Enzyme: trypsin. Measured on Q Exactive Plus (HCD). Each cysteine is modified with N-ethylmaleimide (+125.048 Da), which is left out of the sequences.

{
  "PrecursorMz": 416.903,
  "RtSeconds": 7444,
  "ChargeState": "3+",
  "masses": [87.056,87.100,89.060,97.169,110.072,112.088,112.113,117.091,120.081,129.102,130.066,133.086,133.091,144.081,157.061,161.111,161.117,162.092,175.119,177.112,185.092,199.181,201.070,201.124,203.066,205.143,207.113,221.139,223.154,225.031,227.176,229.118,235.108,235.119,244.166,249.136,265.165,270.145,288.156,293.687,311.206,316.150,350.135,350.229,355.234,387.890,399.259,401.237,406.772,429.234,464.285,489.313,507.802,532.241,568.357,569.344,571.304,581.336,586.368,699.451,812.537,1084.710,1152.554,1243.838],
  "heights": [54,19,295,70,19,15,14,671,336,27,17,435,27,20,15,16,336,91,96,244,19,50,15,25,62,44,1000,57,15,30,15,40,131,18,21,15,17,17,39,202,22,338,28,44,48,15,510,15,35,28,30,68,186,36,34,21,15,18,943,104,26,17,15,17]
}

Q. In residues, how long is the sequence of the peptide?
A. It has 11 residues.

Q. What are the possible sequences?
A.
1. SFSDLLPSKVR (prob. 0.99)

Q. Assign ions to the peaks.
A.
112.09 → imm R-NH3
120.08 → imm F
175.12 → y1
185.09 → PS internal
199.18 → LL-CO internal
201.12 → DL-CO internal
203.07 → SD internal
207.11 → a2
227.18 → LL internal
229.12 → DL internal
235.11 → b2
293.69 → y5^2
316.15 → SDL internal
350.14 → FSD internal
350.23 → y6^2
387.89 → y10^3
406.77 → y7^2
429.23 → SDLL internal
464.29 → y8^2
489.31 → y4
507.80 → y9^2
532.24 → b5-H2O
568.36 → y5-H2O
569.34 → y5-NH3
581.34 → y10^2
586.37 → y5
699.45 → y6
812.54 → y7